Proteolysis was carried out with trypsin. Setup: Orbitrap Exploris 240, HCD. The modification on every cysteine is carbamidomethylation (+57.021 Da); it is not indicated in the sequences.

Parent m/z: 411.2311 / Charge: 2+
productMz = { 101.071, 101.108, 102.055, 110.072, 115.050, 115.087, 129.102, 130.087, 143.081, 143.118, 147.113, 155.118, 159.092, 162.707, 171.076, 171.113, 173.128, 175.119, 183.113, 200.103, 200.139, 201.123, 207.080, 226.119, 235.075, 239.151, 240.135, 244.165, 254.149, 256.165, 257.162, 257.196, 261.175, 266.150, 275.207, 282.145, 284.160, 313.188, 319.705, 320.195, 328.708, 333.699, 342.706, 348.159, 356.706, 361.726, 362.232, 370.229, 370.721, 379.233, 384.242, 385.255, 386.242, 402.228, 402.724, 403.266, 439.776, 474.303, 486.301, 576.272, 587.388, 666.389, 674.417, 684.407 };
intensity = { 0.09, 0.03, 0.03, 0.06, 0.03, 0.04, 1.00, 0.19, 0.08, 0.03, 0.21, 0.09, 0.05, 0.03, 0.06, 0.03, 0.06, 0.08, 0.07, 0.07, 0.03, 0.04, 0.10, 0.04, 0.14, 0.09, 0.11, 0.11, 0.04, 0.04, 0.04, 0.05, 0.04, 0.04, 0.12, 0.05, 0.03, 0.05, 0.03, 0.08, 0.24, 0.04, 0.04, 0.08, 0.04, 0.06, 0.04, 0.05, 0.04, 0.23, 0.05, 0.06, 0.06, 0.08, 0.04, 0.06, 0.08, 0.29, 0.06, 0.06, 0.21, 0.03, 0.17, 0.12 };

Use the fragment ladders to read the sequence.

The 2+ precursor ion, m/z 411.2311, has neutral mass 820.448 Da.

Beginning at water plus a proton (19.018), read the y ions from the C-terminus:
y1 147.113: +128.095 = K
y2 275.207: +128.094 = K
y3 403.266: +128.059 = Q
y4 474.303: +71.037 = A
y5 587.388: +113.085 = L/I
y6 674.417: +87.029 = S
How far from the last y ion to MH+? 147.04 = M(+15.99)

The b series goes from the N-terminus, and its starting value is a proton (1.007):
b2 235.075: +234.068 = a gap that could be M(+15.99) + S
b3 348.159: +113.084 = L/I

Record: peptide M(+15.99)SLAQKK, matched; mass 820.448 Da, calculated. The mass differences alone cannot distinguish L from I.

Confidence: 0.99
Peak assignments: 101.07 [immonium Q]; 101.11 [immonium K]; 129.10 [y1-H2O]; 130.09 [y1-NH3]; 147.11 [y1]; 171.08 [b2-CH4SO]; 207.08 [a2]; 235.08 [b2]; 257.20 [y2-H2O]; 275.21 [y2]; 284.16 [b3-CH4SO]; 313.19 [LAQ internal]; 328.71 [y6-H2O 2+]; 348.16 [b3]; 379.23 [precursor-CH4SO 2+]; 385.26 [y3-H2O]; 386.24 [y3-NH3]; 402.23 [precursor-H2O 2+]; 403.27 [y3]; 474.30 [y4]; 587.39 [y5]; 674.42 [y6]